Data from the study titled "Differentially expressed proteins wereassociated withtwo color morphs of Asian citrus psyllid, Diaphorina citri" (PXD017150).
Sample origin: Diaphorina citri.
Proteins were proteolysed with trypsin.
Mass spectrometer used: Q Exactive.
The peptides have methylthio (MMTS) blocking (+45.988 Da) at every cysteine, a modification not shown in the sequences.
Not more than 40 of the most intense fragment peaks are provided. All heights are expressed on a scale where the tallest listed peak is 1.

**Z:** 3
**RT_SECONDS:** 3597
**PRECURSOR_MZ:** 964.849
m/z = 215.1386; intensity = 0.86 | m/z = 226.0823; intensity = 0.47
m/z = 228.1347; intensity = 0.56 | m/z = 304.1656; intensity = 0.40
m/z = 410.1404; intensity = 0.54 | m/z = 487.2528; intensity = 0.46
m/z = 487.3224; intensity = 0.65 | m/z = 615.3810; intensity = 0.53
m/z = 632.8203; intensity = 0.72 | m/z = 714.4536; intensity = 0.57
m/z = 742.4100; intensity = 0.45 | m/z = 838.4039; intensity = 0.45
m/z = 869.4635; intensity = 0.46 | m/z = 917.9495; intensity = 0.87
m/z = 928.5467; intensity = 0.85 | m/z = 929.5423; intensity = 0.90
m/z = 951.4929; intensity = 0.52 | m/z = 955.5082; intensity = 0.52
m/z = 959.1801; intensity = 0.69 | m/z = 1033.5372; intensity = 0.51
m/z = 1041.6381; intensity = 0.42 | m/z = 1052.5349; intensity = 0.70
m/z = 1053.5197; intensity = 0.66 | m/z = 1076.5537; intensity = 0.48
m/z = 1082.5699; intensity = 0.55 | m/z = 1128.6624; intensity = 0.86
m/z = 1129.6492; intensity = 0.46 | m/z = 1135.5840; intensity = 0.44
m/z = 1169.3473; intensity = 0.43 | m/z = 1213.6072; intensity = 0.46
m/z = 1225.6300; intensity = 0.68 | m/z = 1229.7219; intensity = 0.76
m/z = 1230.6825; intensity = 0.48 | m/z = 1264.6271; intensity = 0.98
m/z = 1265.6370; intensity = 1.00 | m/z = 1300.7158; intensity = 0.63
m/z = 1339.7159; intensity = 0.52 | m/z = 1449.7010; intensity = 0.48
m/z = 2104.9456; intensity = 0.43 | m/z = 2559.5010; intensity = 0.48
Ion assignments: {"487.3224": "y4", "615.3810": "y5 +Q", "714.4536": "y6 +V", "928.5467": "y8 +DV", "1041.6381": "y9 +I", "1128.6624": "y10 +S", "1229.7219": "y11 +T", "1339.7159": "y25^2", "215.1386": "b2 +TI", "951.4929": "b8", "1052.5349": "b9 +T", "1264.6271": "b11 +PD", "632.8203": "b11^2", "917.9495": "b18-NH3^2", "959.1801": "parent-NH3^3", "228.1347": "IN internal", "929.5423": "y8 13C", "1265.6370": "b11 13C"}
Possible sequences:
* TINEDKIHTPDLGGTATSIDVVQNIIK (fairly confident, 90%)
Modifications: none
Calculated monoisotopic mass: 2891.5240 Da
Intensity explained: 54%
Cleavages seen: 11 of 26
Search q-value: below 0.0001
Protein match: Isocitrate dehydrogenase [NAD] subunit gamma, mitochondrial-like isoform X1 (LOC103516741, A0A1S4EKI7)
Species: Diaphorina citri
Precursor neutral mass: 2891.525 Da
Order not fixed by the main ion series: T1-I2, N3-H8, P10-D11, L12-A16, D20-V21, N24-K27